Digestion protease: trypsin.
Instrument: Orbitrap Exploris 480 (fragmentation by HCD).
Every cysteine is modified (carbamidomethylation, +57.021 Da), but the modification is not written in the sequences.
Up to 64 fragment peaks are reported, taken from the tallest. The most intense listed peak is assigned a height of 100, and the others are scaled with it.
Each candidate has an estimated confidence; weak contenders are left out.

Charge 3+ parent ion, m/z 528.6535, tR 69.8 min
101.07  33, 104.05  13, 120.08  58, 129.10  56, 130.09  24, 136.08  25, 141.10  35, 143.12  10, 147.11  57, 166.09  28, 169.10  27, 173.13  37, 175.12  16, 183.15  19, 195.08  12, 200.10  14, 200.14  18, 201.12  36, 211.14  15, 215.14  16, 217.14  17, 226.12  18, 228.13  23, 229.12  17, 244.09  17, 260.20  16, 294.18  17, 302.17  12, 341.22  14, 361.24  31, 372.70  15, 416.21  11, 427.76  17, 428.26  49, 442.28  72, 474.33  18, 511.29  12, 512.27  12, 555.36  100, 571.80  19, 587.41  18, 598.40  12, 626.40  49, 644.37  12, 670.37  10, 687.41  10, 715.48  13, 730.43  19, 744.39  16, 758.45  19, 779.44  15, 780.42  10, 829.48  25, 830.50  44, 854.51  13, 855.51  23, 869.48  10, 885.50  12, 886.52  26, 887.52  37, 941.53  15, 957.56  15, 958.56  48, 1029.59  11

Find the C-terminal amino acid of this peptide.
Lysine, written K.

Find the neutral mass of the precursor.
M = (m/z − 1.00728) × 3 = 1582.939 Da.

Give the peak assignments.
imm(Q) 101.07; y1-H2O 129.10; y1-NH3 130.09; y1 147.11; y2 260.20; y3 361.24; b4 442.28; y4 474.33; b5 555.36; y5 587.41; a6 598.40; b6 626.40; y6 715.48; y7 830.50; b8 869.48; y8-NH3 941.53; y8 958.56; y9 1029.59

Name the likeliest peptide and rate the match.
RATLLAQDQLITLK
Confidence: near certain

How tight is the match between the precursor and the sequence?
m/z calculated: 528.6542. Resulting error: -1.2 ppm.

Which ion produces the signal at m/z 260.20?
The peak at m/z 260.20 comes from y2, that is, the last 2 residues (LK), charge 1+.

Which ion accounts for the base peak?
At m/z 555.36 the ion is b5, which denotes the first 5 residues (RATLL), charge 1+.

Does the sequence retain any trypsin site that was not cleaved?
Count: 1. Location: after R1.